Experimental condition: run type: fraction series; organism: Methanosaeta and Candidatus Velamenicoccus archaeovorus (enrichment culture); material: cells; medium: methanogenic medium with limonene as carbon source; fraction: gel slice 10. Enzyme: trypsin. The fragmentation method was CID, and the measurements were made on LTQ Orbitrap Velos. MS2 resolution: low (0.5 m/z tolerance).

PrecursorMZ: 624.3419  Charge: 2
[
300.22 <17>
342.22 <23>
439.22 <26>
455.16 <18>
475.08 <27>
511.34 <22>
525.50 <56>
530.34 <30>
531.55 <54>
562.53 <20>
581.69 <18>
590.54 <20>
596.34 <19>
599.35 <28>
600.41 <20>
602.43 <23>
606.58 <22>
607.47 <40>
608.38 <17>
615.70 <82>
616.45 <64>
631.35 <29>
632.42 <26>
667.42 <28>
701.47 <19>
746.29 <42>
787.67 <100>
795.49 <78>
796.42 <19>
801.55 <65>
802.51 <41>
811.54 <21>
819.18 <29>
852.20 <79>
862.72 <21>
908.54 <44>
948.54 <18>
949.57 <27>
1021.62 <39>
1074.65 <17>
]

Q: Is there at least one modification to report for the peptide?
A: None.

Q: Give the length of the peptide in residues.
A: Its length is 11 residues.

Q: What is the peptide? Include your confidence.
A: GELFGLTNQLR [secure, 98%]

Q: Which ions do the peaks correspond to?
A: 530.34 y4, 631.35 y5, 801.55 y7, 948.54 y8, 475.08 y8++, 531.55 y9++, 300.22 b3, 599.35 b6-H2O, 615.70 precursor-H2O++, 802.51 y7 isotope

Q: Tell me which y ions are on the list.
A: y4, y5, y7, y8 and y9.